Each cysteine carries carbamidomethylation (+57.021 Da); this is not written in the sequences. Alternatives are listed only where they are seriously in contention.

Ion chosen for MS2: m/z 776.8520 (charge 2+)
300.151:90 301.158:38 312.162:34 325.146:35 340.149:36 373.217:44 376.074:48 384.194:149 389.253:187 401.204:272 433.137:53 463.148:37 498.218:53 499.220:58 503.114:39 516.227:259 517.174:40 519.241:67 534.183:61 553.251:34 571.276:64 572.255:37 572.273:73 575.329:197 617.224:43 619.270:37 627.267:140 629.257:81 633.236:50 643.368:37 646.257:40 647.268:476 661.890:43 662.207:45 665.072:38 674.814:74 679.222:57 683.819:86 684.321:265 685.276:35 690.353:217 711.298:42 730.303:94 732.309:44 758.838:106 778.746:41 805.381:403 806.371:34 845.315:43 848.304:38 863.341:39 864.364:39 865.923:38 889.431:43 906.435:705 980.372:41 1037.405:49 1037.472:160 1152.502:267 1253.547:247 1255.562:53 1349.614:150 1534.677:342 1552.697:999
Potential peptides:
  ADITDMTDDWTIR | 99%
Modifications: none
Formula: C65H101N17O25S
Error: +1.2 ppm
Matched intensity: 68%
Bonds covered: 9 of 12
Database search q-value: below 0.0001
Protein: Acyl-CoA desaturase 1 (OLE1, P21147)
Location: 238-250
Organism: Saccharomyces cerevisiae
Annotated peaks: 389.25 = y3, 575.33 = y4, 690.35 = y5, 805.38 = y6, 906.44 = y7, 1037.47 = y8, 519.24 = y8^2+, 1152.50 = y9, 1253.55 = y10, 627.27 = y10^2+, 683.82 = y11^2+, 300.15 = b3, 401.20 = b4, 516.23 = b5, 647.27 = b6, 863.34 = b8, 1349.61 = y11-NH3, 674.81 = y11-H2O^2+, 498.22 = b5-H2O, 629.26 = b6-H2O, 730.30 = b7-H2O, 1552.70 = p, 463.15 = internal DMTD

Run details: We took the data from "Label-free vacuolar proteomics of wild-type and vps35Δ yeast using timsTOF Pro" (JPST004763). organism=Saccharomyces cerevisiae. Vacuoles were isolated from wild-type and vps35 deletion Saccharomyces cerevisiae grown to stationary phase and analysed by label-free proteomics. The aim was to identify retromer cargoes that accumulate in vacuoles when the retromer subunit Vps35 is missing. Enzyme used for proteolysis: trypsin. Mass spectrometer: timsTOF Pro.